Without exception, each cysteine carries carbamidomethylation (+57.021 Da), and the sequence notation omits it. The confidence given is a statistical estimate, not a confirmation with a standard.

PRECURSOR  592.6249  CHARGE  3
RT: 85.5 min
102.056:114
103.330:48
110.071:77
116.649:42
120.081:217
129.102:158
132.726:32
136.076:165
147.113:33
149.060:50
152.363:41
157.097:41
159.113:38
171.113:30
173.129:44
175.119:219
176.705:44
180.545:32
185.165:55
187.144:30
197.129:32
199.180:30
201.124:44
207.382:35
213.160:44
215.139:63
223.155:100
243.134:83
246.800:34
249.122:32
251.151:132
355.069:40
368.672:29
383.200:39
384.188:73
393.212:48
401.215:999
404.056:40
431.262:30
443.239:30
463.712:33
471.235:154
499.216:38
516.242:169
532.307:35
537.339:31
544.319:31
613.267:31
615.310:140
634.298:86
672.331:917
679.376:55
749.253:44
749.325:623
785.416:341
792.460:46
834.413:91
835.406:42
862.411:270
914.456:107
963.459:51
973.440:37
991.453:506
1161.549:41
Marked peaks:
imm(E): 102.056
imm(H): 110.071
int. GV-CO: 129.102
imm(Y): 136.076
int. GV: 157.097
int. IG: 171.113
y1: 175.119
int. LE-CO: 215.139
a2: 223.155
int. LE: 243.134
b2: 251.151
y3-H2O: 383.200
y3-NH3: 384.188
y7++: 393.212
y3: 401.215
a4: 443.239
b4: 471.235
y4-NH3: 499.216
y4: 516.242
y5: 615.310
b5: 634.298
y6: 672.331
b6: 749.325
y7: 785.416
a7: 834.413
b7: 862.411
y8: 914.456
a8: 963.459
b8-H2O: 973.440
b8: 991.453
b10: 1161.549
Best candidate: HIGYYDLELGVDPER, 99%
PTMs: none; Bonds covered: 11 of 14; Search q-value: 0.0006; Protein: Mammalian ependymin-related protein 1 (EPDR1, A0A2B4S3F7); Position in protein: 171-185; Protein's organism: Stylophora pistillata; Measured neutral mass: 1774.853 Da

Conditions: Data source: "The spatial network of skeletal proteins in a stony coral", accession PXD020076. The sample was taken from Stylophora pistillata. The sample: material: skeleton (cleaned skeletal powder); treatment: BS3 cross-linking; extract: EDTA-soluble skeletal organic matrix. The digesting enzyme was trypsin. These spectra were measured on Q Exactive HF.